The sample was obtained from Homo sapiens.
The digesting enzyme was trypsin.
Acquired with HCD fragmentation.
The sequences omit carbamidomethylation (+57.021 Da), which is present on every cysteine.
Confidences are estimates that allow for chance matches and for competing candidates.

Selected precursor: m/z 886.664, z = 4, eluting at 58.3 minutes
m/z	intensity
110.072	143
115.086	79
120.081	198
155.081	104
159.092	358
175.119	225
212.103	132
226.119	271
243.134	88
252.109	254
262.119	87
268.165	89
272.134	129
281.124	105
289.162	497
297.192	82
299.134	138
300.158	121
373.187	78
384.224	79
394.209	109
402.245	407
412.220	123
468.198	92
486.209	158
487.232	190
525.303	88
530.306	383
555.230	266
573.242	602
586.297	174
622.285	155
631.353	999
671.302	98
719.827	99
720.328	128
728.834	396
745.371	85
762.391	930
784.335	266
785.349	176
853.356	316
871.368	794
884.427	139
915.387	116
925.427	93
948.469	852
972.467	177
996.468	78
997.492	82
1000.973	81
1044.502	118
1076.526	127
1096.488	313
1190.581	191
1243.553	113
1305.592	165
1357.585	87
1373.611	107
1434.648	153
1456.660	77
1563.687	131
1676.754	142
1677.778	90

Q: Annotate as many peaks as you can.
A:
110.072	immonium H
120.081	immonium F
155.081	int(GP)
159.092	immonium W
175.119	y(1)
212.103	int(PN)
226.119	int(PQ)
243.134	int(LE)
252.109	b(2)
262.119	int(FN)
268.165	int(PGL)
272.134	y(2)-17
281.124	int(SPN-18)
289.162	y(2)
299.134	int(SPN)
373.187	y(6)-17^2+
402.245	y(3)
468.198	b(4)-18
486.209	b(4)
487.232	int(PQFN)
530.306	y(4)
555.230	b(5)-18
573.242	b(5)
586.297	int(PQFNV)
622.285	b(11)^2+
631.353	y(5)
719.827	b(13)-18^2+
720.328	b(13)-17^2+
728.834	b(13)^2+
745.371	y(6)-17
762.391	y(6)
784.335	b(7)
853.356	b(8)-18
871.368	b(8)
925.427	b(18)-18^2+
948.469	y(7)
972.467	y(16)^2+
1000.973	y(17)^2+
1044.502	y(18)^2+
1076.526	y(8)
1096.488	b(10)
1190.581	y(9)
1243.553	b(11)
1305.592	y(10)
1357.585	b(12)
1434.648	y(11)
1456.660	b(13)
1563.687	y(12)
1676.754	y(13)

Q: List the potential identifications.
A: HNSFSPNSPQFNVSGPGLLEEDNQWMTQINR
Confidence: 0.99